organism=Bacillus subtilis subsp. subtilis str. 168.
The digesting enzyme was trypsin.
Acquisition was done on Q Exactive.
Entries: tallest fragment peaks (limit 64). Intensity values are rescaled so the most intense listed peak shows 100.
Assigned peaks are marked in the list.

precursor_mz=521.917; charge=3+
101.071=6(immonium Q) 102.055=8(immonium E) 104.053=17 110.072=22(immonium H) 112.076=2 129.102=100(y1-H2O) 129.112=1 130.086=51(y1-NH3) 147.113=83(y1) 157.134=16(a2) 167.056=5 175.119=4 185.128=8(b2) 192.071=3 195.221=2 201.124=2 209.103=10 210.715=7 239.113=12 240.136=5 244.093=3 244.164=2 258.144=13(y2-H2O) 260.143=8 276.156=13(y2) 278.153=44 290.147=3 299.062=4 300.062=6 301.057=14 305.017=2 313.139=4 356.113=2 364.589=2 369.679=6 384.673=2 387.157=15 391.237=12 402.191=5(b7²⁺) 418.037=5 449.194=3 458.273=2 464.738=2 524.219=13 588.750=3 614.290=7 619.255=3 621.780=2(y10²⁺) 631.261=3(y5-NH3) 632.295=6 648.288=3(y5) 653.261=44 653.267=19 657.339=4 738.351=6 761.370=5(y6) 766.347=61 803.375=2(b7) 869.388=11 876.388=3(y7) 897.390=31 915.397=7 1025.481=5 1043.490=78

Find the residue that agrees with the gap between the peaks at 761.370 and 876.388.
Observed 115.018, residue mass 115.027, matched to aspartate (D).

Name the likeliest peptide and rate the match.
IAHTHQDLQDEEK (99%)

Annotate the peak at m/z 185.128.
Identity of m/z 185.128: b2 - the first 2 residues (IA), charge 1+.

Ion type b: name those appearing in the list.
b2 and b7.

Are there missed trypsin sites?
No missed sites.